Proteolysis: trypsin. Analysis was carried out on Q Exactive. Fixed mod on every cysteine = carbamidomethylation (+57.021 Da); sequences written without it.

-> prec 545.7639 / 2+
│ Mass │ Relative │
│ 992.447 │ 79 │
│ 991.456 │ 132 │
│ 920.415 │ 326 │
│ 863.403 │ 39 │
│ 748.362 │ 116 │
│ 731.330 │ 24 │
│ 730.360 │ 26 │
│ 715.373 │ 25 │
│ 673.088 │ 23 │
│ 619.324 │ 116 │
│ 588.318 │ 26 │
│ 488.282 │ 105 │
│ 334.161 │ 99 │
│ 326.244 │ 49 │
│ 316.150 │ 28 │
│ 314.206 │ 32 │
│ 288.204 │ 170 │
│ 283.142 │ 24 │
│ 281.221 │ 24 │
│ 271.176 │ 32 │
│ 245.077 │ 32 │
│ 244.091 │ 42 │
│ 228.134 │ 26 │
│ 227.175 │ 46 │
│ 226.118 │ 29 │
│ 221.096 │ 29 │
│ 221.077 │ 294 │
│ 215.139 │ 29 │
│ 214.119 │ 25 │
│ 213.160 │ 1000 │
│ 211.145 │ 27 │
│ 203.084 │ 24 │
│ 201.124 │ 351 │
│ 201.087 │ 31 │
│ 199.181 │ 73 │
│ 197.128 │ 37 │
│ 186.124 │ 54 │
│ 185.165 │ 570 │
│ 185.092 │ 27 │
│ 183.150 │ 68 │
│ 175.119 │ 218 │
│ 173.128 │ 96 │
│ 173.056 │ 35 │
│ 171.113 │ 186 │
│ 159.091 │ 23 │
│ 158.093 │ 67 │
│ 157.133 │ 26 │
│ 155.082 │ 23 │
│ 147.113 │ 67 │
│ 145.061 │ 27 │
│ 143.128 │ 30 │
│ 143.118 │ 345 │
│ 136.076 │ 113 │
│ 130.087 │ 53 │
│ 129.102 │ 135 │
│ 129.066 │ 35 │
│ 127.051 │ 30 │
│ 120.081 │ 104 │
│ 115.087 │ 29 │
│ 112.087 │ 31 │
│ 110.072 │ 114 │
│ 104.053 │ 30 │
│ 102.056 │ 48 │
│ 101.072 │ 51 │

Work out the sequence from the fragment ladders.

The neutral mass of the precursor (m/z 545.7639, 2+) is 1089.513 Da.

y fragments, read from the C-terminus, starting with one water and one proton (19.018):
y1 175.119: +156.101 = R
y2 288.204: +113.085 = L/I
y4 488.282: +200.078 = maybe A + E; order not shown
y5 619.324: +131.042 = M
y6 748.362: +129.038 = E
y7 863.403: +115.041 = D
y8 920.415: +57.012 = G
y9 991.456: +71.041 = A
From the end of the y ladder to the whole peptide (MH+): 99.06 = V

The b series is read from the N-terminus and starts from a proton (1.007):
b2 171.113: +170.106 = maybe A + V, or G + L/I; order not shown
b3 228.134: +57.021 = G

Reading, N- to C-terminus: VAGDEM[gap 200.078]LR (unresolved stretches are given as masses). I and L are not distinguished.

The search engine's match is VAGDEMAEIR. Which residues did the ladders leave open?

AE weighs 200.080, for the gap of 200.078.
The peptide's calculated mass is 1089.512 Da.

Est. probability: 99%
What each peak is: [(102.056, "imm E"), (104.053, "imm M"), (112.087, "imm R-NH3"), (143.118, "a2"), (158.093, "y1-NH3"), (171.113, "b2"), (175.119, "y1"), (228.134, "b3"), (244.091, "internal-AGD"), (271.176, "y2-NH3"), (288.204, "y2"), (488.282, "y4"), (619.324, "y5"), (730.360, "y6-H2O"), (748.362, "y6"), (863.403, "y7"), (920.415, "y8"), (991.456, "y9")]